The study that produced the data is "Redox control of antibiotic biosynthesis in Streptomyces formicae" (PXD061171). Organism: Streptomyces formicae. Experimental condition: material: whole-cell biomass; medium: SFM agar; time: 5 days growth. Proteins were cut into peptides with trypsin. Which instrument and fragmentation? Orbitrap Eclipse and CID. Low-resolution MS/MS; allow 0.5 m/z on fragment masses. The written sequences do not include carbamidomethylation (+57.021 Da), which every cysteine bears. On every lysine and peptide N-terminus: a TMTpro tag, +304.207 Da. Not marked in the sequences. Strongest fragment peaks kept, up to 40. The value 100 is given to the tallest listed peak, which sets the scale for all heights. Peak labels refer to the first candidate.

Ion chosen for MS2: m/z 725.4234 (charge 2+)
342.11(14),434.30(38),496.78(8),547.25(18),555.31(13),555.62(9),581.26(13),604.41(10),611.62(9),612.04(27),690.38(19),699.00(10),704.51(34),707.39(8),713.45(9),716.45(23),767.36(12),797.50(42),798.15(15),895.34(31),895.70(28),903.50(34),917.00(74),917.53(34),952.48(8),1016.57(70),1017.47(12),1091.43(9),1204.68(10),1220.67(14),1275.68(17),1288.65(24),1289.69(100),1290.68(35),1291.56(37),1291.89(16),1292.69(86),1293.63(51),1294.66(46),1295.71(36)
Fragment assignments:
ion	m/z
y5	555.31
y8	903.50
y9	1016.57
b1	434.30
b2	547.25
b3	604.41
b4	767.36
b5	895.34
b7	1091.43
b8	1204.68
b9	1275.68
y3-NH3 or y6(2+)	342.11
precursor-H2O(2+)	716.45
y9+i	1017.47
Matches:
* ELGYQPVLAR | firm
Calculated monoisotopic mass: 1448.8312 Da
Matched intensity: 28%
Bonds covered: 8 of 9